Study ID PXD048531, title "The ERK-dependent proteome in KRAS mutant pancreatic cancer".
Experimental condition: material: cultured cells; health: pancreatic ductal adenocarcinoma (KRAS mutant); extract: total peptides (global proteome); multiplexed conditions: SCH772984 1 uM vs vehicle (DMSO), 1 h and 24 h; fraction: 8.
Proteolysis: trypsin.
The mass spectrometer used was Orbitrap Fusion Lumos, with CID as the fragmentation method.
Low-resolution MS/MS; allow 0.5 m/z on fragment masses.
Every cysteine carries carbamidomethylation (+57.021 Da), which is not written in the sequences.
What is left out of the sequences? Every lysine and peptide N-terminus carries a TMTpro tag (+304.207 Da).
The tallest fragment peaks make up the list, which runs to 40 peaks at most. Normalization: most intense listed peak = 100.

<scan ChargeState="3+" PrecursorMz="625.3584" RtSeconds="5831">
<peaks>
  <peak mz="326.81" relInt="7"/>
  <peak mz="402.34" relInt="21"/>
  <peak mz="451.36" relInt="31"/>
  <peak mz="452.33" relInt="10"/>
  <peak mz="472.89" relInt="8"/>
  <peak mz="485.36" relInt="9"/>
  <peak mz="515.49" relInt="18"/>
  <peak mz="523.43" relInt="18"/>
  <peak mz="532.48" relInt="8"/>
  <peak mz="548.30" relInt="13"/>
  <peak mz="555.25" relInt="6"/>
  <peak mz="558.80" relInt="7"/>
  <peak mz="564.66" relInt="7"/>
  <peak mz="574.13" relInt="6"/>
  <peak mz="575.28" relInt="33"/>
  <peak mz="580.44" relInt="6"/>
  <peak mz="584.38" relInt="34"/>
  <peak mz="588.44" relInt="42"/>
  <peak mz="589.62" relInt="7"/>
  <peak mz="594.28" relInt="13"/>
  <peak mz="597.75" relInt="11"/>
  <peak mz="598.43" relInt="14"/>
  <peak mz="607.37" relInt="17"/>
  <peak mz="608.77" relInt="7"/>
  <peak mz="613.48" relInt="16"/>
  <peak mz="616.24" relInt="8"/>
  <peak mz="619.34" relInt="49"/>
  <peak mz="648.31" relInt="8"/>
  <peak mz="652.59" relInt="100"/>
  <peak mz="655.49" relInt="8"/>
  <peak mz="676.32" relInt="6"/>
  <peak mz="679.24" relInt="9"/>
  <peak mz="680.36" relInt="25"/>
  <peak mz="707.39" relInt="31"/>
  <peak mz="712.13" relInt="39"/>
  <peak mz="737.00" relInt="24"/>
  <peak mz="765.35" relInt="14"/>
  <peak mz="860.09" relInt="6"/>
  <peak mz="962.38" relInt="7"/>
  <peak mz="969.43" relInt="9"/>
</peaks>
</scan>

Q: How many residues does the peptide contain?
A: Number of residues: 15.

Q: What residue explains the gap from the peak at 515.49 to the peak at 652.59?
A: That is a gap of 137.10, so it matches histidine (H) (residue mass 137.06).

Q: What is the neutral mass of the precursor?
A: Mass (neutral) 1873.053 Da, computed as (m/z − 1.00728) × 3.

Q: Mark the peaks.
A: 402.34: y4, 515.49: y5 +L, 652.59: y6 +H, 326.81: y6++, 969.43: y9 +GFL, 485.36: y9++, 584.38: y11++ +PT, 676.32: y13++ +PS, 451.36: y13+++, 712.13: y14++ +A, 523.43: b2 +FA, 707.39: b4 +PS, 555.25: b8++, 680.36: b10++ +LH, 737.00: b11++ +L, 472.89: b7-H2O++, 765.35: y7 or b12++

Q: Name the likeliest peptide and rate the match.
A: FAPSPTGFLHLGGLR (0.99)